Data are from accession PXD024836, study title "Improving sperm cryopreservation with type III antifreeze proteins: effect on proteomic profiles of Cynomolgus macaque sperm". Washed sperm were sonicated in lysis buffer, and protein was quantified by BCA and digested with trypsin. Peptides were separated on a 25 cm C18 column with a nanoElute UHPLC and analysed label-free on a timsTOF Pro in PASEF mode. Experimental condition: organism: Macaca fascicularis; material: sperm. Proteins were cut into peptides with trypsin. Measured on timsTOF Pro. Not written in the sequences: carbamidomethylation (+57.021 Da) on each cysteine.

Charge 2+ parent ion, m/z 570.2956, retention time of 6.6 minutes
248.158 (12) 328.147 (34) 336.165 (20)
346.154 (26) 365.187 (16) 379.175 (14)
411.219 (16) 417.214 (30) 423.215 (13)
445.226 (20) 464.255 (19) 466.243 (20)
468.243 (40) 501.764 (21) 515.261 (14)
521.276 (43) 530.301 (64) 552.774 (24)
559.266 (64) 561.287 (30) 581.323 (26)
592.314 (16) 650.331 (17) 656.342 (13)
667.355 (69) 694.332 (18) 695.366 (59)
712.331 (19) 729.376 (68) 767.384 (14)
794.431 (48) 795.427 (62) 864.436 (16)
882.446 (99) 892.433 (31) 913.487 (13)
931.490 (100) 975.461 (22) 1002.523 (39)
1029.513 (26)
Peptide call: HAHVNLGYTK [confident]
PTMs: none | Theoretical neutral mass: 1138.5883 Da | Precursor mass error: -10.3 ppm | Backbone bonds with an ion: 8 of 9
Peak identities: 248.158: y2; 328.147: b3-18; 346.154: b3; 365.187: b7^2+; 411.219: y3; 445.226: b4; 464.255: int(HVNL); 466.243: y8^2+; 468.243: y4; 501.764: y9^2+; 559.266: b5; 561.287: precursor-18^2+; 581.323: y5; 695.366: y6; 729.376: b7; 794.431: y7; 864.436: a8; 892.433: b8; 913.487: y8-18; 931.490: y8; 975.461: b9-18; 1002.523: y9